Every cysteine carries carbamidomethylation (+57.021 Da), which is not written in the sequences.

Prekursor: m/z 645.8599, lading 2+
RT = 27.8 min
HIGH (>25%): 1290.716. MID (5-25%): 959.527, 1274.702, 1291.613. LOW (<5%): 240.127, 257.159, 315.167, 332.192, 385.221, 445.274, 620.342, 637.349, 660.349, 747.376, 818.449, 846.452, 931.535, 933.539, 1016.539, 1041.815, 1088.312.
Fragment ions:
y2-H2O 257.159
y3-NH3 315.167
y3 332.192
b3 385.221
y4 445.274
precursor-NH3++ 637.349
b5 660.349
b6 747.376
a7 818.449
b7 846.452
a8 931.535
b8 959.527
b9 1016.539
precursor 1290.716
Peptide call: REVFQSVIGQK (confident)
Formula: C57H95N17O17; Calculated monoisotopic mass: 1289.7092 Da; Protein: Myo-inositol catabolism protein IolE (iolE, A0A0H3C7Q5); Observed mass: 1289.705 Da

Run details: Sample species: Caulobacter vibrioides NA1000. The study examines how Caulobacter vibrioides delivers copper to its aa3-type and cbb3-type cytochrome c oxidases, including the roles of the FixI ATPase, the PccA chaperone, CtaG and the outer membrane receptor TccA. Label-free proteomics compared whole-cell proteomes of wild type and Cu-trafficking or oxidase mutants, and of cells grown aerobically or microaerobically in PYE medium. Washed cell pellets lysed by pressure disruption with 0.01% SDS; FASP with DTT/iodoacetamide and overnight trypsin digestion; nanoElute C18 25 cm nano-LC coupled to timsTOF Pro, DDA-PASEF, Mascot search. Sample conditions: strain: NA1000; material: whole cells. The proteins had been digested by trypsin. Acquisition was done on timsTOF Pro.